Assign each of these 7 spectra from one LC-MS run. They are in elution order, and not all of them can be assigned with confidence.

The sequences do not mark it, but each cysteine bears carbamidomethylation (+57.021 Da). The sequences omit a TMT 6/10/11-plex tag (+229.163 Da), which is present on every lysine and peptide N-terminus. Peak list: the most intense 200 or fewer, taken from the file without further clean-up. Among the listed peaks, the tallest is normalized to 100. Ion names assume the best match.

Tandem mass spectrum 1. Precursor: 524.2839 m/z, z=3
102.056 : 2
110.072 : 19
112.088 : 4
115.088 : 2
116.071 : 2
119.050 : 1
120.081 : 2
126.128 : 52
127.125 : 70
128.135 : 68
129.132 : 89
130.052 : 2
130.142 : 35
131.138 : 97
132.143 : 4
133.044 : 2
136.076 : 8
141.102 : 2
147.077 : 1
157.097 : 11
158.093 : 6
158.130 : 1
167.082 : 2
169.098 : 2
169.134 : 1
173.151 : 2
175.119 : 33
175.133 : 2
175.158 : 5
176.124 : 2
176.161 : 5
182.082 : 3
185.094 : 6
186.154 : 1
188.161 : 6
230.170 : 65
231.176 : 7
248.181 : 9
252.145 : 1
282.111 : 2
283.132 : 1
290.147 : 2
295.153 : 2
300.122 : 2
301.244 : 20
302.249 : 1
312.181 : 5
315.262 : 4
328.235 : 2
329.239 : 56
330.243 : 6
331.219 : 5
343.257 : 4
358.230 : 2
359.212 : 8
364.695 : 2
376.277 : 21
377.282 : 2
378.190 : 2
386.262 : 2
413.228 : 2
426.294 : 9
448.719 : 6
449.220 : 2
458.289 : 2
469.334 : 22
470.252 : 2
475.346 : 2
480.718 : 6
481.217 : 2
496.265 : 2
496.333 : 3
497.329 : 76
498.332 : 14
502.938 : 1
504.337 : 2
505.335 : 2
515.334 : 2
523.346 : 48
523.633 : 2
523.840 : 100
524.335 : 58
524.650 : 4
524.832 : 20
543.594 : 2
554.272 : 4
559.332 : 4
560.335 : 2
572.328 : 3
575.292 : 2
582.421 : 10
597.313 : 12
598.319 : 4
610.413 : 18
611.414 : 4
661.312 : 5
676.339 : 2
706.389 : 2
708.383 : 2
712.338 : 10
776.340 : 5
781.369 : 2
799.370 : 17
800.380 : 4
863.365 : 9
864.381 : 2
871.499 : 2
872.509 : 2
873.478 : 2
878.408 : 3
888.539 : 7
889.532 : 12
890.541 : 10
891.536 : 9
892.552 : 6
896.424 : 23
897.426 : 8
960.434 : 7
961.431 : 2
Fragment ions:
imm H: 110.072
imm R-NH3: 112.088
reporter: 126.128
reporter: 127.125
reporter: 128.135
reporter: 129.132
reporter: 130.142
reporter: 131.138
reporter isotope: 132.143
internal PA-CO: 141.102
internal PS-CO: 157.097
y1-NH3: 158.093
internal PS-H2O: 167.082
internal PA: 169.098
y1: 175.119
y1 isotope: 176.124
internal PS: 185.094
whole tag: 230.170
whole tag isotope: 231.176
internal PSD-H2O: 282.111
y2-NH3: 295.153
internal PSD: 300.122
a1: 301.244
a1 isotope: 302.249
y2: 312.181
b1: 329.239
b1 isotope: 330.243
y3: 413.228
b2: 426.294
y8-CH4SO++: 448.719
y8-CH4SO++ isotope: 449.220
a3: 469.334
y8++: 480.718
y8++ isotope: 481.217
y4-CH4SO: 496.265
b3: 497.329
b3 isotope: 498.332
a4: 582.421
y5-CH4SO: 597.313
y5-CH4SO isotope: 598.319
b4: 610.413
b4 isotope: 611.414
y5: 661.312
y6-CH4SO: 712.338
y6: 776.340
y7-CH4SO: 799.370
y7-CH4SO isotope: 800.380
y7: 863.365
y8-CH4SO: 896.424
y8-CH4SO isotope: 897.426
y8: 960.434
y8 isotope: 961.431
Match: VPAIPSDTM(ox)THR as its M+1 isotope [secure, 99%]
Matched intensity: 68%
Bond coverage: 10 of 11
Protein match: Inter-alpha-trypsin inhibitor heavy chain 4 (ITIH4, A0ABI7XZM6)
Residues: 750-761
Residues the ladder does not order: T8-M9

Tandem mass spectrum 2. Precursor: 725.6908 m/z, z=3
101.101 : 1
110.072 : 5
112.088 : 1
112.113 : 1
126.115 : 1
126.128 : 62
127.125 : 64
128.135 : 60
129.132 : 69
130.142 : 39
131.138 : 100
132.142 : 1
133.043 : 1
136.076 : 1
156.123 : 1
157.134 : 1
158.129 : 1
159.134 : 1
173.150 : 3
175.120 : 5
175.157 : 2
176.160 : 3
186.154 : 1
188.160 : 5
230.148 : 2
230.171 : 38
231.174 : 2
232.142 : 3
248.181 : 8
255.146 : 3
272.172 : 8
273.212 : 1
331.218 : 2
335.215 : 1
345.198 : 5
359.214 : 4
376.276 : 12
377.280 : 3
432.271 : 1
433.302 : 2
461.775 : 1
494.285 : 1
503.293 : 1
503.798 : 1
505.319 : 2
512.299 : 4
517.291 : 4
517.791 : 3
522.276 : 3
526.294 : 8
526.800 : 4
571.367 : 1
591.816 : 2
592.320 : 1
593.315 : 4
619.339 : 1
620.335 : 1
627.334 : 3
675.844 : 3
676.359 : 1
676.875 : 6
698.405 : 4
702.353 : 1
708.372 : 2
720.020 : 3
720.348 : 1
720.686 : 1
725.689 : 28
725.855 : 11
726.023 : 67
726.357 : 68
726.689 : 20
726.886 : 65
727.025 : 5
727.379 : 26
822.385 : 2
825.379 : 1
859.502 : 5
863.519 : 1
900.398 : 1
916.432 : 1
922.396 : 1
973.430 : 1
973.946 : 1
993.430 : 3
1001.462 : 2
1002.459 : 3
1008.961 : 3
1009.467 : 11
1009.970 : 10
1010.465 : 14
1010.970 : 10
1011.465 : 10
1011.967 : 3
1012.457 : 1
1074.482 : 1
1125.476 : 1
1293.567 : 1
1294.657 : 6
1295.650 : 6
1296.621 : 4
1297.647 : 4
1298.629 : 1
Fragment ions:
reporter: 126.128
reporter: 127.125
reporter: 128.135
reporter: 129.132
reporter: 130.142
reporter: 131.138
reporter isotope: 132.142
imm C(cam): 133.043
imm Y: 136.076
whole tag: 230.171
whole tag isotope: 231.174
b1: 345.198
y1: 376.276
y1 isotope: 377.280
b4++: 461.775
y2: 505.319
b5-H2O++: 517.291
b5-H2O++ isotope: 517.791
b5++: 526.294
b5++ isotope: 526.800
b6++: 591.816
b6++ isotope: 592.320
b7++: 627.334
b8++: 675.844
p-NH3+++: 720.020
p-NH3+++ isotope: 720.348
p-NH3+++ 2nd isotope: 720.686
p+++: 725.689
p+++ isotope: 726.023
p+++ 2nd isotope: 726.357
p+++ 3rd isotope: 726.689
y4: 825.379
b11++: 900.398
y5: 922.396
y6: 993.430
Match: DKYGEMAD(-h2o)CCEK [probable, 90%]
Matched intensity: 69%
Bond coverage: 8 of 11
Protein match: Albumin (ALB, P49064)
Residues: 106-117
Residues the ladder does not order: K2-G4

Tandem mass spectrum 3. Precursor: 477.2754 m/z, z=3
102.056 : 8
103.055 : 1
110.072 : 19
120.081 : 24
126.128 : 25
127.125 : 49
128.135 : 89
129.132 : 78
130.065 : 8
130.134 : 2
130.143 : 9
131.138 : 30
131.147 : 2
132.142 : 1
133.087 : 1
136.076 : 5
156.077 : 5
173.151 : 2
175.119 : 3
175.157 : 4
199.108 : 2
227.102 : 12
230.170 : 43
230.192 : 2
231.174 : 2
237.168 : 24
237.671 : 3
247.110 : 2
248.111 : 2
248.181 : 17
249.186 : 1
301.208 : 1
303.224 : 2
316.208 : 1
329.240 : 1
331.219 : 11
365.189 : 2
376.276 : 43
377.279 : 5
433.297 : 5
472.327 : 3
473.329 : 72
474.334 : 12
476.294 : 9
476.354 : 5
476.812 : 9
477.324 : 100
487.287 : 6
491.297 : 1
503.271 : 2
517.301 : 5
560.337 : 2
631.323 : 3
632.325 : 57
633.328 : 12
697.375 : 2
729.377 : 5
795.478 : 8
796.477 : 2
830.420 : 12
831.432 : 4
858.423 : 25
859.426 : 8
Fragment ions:
imm E: 102.056
reporter: 126.128
reporter: 127.125
reporter: 128.135
reporter: 129.132
reporter: 130.134
reporter: 130.143
reporter: 131.138
reporter: 131.147
reporter isotope: 132.142
internal PE-CO: 199.108
internal PE: 227.102
whole tag: 230.170
whole tag isotope: 231.174
y2++: 237.168
y2++ isotope: 237.671
a1: 303.224
b1: 331.219
y1: 376.276
y1 isotope: 377.279
y2: 473.329
y2 isotope: 474.334
b2: 517.301
b3: 632.325
b3 isotope: 633.328
b4: 729.377
b5: 858.423
b5 isotope: 859.426
Match: TWDPEVPK [secure, 99%]
Matched intensity: 70%
Bond coverage: 7 of 7
Protein match: Sushi domain-containing protein (A0ABI7W889)
Residues: 135-142
Termini: one end was not made by the enzyme
Residues the ladder does not order: none

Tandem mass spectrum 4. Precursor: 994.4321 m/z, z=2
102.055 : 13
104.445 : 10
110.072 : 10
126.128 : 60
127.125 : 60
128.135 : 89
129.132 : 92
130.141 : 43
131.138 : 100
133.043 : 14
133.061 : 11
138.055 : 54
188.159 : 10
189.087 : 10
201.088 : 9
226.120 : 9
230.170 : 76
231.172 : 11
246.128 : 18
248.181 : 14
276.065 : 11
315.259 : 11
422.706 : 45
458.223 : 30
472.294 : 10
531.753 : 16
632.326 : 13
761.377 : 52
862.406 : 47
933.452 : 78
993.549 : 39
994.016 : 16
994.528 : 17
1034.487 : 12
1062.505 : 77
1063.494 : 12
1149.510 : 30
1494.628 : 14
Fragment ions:
imm E: 102.055
reporter: 126.128
reporter: 127.125
reporter: 128.135
reporter: 129.132
reporter: 130.141
reporter: 131.138
imm C(cam): 133.043
internal ST: 189.087
internal AE: 201.088
whole tag: 230.170
whole tag isotope: 231.172
internal DC: 276.065
a1: 315.259
b2: 472.294
b3: 632.326
b4: 761.377
b5: 862.406
b6: 933.452
b7: 1062.505
b8: 1149.510
b11: 1494.628
Match: IECETAESTEDCIAM [secure, 99%]
Matched intensity: 74%
Bond coverage: 8 of 14
Protein match: Serotransferrin (TF, A0ABI7XZV6)
Residues: 390-404
Termini: one end was not made by the enzyme
Residues the ladder does not order: I1-E2, T9-D11, C12-M15

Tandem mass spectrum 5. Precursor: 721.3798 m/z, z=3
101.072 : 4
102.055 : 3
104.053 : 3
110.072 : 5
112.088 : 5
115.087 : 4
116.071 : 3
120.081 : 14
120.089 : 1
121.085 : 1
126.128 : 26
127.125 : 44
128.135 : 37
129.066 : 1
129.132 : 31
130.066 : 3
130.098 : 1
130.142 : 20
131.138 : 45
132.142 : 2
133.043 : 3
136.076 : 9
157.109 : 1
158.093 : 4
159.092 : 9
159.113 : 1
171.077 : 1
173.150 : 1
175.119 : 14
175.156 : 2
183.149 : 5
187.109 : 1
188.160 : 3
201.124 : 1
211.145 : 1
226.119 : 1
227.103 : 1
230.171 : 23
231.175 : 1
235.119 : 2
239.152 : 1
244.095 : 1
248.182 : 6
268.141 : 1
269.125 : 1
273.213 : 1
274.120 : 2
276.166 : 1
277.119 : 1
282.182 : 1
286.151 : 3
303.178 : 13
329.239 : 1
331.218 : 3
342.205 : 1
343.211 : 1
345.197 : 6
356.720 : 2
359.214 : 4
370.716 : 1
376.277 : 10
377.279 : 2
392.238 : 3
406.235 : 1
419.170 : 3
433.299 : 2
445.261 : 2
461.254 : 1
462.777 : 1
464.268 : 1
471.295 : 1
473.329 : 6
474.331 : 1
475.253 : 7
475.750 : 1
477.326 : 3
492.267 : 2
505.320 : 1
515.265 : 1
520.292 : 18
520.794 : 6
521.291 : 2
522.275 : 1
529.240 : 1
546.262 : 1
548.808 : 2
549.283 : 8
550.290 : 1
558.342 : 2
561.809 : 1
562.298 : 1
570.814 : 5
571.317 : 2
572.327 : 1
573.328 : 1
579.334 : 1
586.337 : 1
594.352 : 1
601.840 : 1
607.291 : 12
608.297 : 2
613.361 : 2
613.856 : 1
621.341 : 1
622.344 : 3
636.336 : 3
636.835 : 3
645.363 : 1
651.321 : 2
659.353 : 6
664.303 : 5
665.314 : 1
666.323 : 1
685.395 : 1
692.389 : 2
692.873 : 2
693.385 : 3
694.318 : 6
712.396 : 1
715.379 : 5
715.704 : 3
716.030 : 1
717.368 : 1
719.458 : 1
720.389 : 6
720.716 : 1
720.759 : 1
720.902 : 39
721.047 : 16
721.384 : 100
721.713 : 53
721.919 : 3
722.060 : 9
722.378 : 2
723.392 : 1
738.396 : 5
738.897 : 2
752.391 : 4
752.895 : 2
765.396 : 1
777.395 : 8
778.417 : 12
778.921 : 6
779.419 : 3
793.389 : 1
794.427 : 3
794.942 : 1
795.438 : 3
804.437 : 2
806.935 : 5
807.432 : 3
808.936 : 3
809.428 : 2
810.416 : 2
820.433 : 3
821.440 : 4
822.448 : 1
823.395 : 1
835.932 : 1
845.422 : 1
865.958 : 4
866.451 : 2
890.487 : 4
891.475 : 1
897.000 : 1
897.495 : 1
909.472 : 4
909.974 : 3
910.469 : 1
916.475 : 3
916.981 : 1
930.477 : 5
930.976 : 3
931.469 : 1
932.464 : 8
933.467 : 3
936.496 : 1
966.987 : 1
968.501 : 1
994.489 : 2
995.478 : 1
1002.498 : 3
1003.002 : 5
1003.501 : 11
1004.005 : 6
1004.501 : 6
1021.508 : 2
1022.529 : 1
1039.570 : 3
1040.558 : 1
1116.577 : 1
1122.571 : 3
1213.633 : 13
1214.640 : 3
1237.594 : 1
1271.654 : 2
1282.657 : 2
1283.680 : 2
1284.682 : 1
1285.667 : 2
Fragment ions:
imm Q: 101.072
imm E: 102.055
imm R-NH3: 112.088
imm F: 120.081
imm F isotope: 121.085
reporter: 126.128
reporter: 127.125
reporter: 128.135
reporter: 129.132
reporter: 130.142
reporter: 131.138
reporter isotope: 132.142
y1-H2O: 157.109
y1-NH3: 158.093
imm W: 159.092
y1: 175.119
whole tag: 230.171
whole tag isotope: 231.175
y2-NH3: 286.151
y2: 303.178
internal SVR: 343.211
b1: 345.197
a2: 464.268
b6++: 475.253
b6++ isotope: 475.750
b2: 492.267
b7-NH3++: 515.265
y4-NH3: 529.240
y4: 546.262
b3: 607.291
b3 isotope: 608.297
y5: 659.353
b4: 694.318
p-H2O+++: 715.379
p-NH3+++: 715.704
b11++: 752.391
b11++ isotope: 752.895
a5: 765.396
y13++: 778.417
y13++ isotope: 778.921
y13++ 2nd isotope: 779.419
b5: 793.389
b12++: 808.936
y14++: 835.932
y6: 845.422
b13++: 865.958
y15++: 909.472
y15++ isotope: 909.974
y15++ 2nd isotope: 910.469
b14++: 930.477
b14++ isotope: 930.976
b14++ 2nd isotope: 931.469
b6-NH3: 932.464
b6-NH3 isotope: 933.467
y9: 1116.577
y10: 1213.633
y10 isotope: 1214.640
Match: DFDSVRPVATWLNEQR [favoured, 75%]

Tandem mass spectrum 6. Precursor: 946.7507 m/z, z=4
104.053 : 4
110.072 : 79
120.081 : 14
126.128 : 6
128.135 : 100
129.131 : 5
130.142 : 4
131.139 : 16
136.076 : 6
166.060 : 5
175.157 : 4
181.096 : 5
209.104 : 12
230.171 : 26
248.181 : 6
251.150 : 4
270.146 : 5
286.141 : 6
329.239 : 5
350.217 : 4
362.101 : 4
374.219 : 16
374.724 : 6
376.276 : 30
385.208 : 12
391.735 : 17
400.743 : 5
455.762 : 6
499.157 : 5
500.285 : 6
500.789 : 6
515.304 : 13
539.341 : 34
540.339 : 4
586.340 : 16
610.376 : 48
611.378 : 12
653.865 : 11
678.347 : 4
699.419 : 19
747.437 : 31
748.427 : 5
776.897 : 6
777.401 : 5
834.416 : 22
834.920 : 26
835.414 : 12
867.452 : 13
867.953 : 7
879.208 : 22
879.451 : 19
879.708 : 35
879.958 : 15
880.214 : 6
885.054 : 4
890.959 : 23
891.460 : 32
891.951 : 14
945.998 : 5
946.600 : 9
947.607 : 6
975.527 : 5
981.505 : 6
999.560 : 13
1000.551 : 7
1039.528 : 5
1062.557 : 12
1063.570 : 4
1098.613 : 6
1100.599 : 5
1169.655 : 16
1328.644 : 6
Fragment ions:
imm M: 104.053
imm H: 110.072
reporter: 126.128
reporter: 128.135
reporter: 129.131
reporter: 130.142
reporter: 131.139
imm Y: 136.076
whole tag: 230.171
internal PTA: 270.146
b1: 329.239
internal MDD: 362.101
internal HMDD: 499.157
b3: 515.304
b4: 586.340
b11++: 653.865
b5: 699.419
b13++: 776.897
b13++ isotope: 777.401
b14++: 834.416
b14++ isotope: 834.920
b14++ 2nd isotope: 835.414
b15++: 890.959
b15++ isotope: 891.460
b17-NH3++: 981.505
b8: 999.560
b9: 1098.613
b10: 1169.655
Match: VADALTQAVAHMDDLPTAMSALSDLHAYKLR as its M+1 isotope [probable, 90%]
Matched intensity: 50%
Bond coverage: 11 of 30
Residues the ladder does not order: A2-D3, T6-A8, M12-D13, P16-R31

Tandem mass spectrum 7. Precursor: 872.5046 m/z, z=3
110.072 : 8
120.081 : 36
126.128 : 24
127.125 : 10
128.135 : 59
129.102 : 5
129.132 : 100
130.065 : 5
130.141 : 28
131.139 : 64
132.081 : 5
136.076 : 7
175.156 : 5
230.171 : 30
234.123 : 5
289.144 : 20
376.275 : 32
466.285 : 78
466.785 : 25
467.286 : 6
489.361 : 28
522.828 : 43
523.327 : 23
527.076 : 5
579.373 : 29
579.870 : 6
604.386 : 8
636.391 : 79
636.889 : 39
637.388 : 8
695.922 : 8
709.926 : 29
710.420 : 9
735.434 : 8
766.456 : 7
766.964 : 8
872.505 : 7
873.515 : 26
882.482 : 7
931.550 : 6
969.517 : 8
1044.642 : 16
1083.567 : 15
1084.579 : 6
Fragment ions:
imm F: 120.081
reporter: 126.128
reporter: 127.125
reporter: 128.135
reporter: 129.132
reporter: 130.141
reporter: 131.139
whole tag: 230.171
y1: 376.275
y2: 489.361
b7: 931.550
b8: 1044.642
Match: VFPSALSIEEISSLPVEPLK as its M+2 isotope [uncertain, 45%]

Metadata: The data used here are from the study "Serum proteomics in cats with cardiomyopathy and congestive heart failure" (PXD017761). Derived from Felis catus. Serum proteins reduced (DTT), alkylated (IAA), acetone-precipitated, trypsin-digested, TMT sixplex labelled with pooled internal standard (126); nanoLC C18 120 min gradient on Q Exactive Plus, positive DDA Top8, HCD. Peptides were generated by digestion with trypsin.